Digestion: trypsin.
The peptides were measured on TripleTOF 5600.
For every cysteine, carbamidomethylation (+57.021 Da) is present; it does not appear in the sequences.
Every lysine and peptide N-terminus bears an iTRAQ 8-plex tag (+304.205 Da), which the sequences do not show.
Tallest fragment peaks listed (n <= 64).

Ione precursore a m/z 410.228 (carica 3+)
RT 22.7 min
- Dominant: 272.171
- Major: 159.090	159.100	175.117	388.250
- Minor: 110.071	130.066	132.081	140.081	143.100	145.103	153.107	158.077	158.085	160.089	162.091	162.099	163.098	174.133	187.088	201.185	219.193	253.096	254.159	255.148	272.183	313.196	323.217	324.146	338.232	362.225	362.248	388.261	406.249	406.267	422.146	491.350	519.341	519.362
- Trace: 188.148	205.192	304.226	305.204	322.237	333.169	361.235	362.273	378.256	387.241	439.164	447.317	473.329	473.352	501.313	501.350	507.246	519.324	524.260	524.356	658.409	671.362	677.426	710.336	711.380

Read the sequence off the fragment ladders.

Taking the precursor at m/z 410.228 with its charge of 3+, we get a neutral mass of 1227.662 Da.

y-ion ladder, read starting at the C-terminus, from H2O plus a proton (19.018):
y1 175.117: +156.099 = R
y2 272.171: +97.054 = P
y4 524.260: +252.089 = a gap, perhaps D + H
y5 710.336: +186.076 = W
Last y -> MH+ (whole peptide): 518.33 = a gap, perhaps L/I + T, after taking off the terminal +304.21

b ions, from the N-terminus, starting at a proton (1.007):
b1 406.267: +405.260 = T with the terminal +304.21
b2 519.341: +113.074 = L/I

Partial sequence: TLW[252.089]PR. Each L may be isoleucine.

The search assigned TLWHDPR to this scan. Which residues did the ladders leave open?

252.089 Da is HD, whose residues add up to 252.086.
The whole peptide comes to 1227.667 Da, against 1227.662 measured.

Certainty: probable, 90%
Peak labels:
- y1 +R, 175.12
- y2 +P, 272.17
- y4 +HD, 524.26
- y5 +W, 710.34
- b1 +T, 406.27
- b2 +L, 519.34
- y2-H2O, 254.16
- y2-NH3, 255.15
- a2, 491.35
- a3, 677.43
- immonium H, 110.07
- immonium W, 159.09